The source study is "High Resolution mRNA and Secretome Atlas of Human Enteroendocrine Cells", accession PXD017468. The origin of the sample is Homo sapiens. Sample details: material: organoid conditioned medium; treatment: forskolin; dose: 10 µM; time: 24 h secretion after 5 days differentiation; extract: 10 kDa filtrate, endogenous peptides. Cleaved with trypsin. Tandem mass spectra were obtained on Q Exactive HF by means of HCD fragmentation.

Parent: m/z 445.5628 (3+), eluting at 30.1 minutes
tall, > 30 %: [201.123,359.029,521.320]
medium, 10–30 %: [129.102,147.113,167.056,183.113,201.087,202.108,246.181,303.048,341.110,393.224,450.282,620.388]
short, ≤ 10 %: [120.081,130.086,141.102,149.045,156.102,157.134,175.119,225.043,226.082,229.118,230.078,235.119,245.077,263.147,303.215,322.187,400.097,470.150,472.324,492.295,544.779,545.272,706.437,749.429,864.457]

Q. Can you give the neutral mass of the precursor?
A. Subtract 1.00728 from the m/z and multiply the result by 3: 1333.667 Da.

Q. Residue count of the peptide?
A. A total of 11 residues.

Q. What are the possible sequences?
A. DLQNDEVAFRK
Match probability: 99%

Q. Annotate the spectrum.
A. 120.081 (immonium F), 129.102 (y1-H2O), 130.086 (y1-NH3), 147.113 (y1), 201.123 (a2), 229.118 (b2), 230.078 (ND internal), 245.077 (DE internal), 303.215 (y2), 450.282 (y3), 521.320 (y4), 544.779 (y9-H2O++), 545.272 (y9-NH3++), 620.388 (y5), 749.429 (y6), 864.457 (y7)

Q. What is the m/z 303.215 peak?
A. The peak at m/z 303.215 is y2: the last 2 residues (RK), charge 1+.

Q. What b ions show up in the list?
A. b2.

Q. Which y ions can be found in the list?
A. y1, y2, y3, y4, y5, y6 and y7.

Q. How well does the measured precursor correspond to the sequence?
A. Theoretical m/z 445.5615; mass error +2.9 ppm.